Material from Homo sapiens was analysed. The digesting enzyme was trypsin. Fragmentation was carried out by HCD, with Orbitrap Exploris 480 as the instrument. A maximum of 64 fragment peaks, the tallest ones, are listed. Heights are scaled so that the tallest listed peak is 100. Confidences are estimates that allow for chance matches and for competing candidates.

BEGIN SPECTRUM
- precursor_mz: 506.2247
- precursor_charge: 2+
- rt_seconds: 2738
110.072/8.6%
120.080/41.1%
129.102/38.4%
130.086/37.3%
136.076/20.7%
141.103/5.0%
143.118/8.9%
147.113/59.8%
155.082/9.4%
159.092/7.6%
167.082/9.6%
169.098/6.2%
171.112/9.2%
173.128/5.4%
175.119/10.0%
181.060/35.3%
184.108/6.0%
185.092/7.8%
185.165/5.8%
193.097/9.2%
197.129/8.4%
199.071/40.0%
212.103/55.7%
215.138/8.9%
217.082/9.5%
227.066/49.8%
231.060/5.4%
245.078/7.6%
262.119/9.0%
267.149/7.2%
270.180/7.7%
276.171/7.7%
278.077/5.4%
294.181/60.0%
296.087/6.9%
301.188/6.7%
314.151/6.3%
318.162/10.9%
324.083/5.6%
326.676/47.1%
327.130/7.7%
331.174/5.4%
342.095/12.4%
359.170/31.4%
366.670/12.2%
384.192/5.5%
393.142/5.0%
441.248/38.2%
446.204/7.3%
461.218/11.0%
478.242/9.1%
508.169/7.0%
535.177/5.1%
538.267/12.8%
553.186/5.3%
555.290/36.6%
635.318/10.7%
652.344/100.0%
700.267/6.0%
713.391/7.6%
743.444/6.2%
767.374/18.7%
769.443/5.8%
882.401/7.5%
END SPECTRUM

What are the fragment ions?
120.080 Imm-F, 129.102 y1-H2O, 130.086 y1-NH3, 147.113 y1, 184.108 PN-CO internal, 212.103 PN internal, 217.082 a2, 227.066 b2-H2O, 231.060 DD internal, 245.078 b2, 262.119 NF internal, 276.171 y2-H2O, 294.181 y2, 318.162 y5-NH3 2+, 326.676 y5 2+, 327.130 DPN internal, 342.095 b3-H2O, 359.170 PNF internal, 384.192 y6 2+, 441.248 y3, 538.267 y4-NH3, 553.186 b5-H2O, 555.290 y4, 635.318 y5-NH3, 652.344 y5, 767.374 y6, 882.401 y7

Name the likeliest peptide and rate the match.
EDDPNFFK - almost certain

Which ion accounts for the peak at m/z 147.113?
The peak at m/z 147.113 is assigned to y1, which represents the last residue (K), charge 1+.

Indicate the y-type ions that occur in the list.
y1, y2, y3, y4, y5, y6 and y7.

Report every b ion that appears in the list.
b2.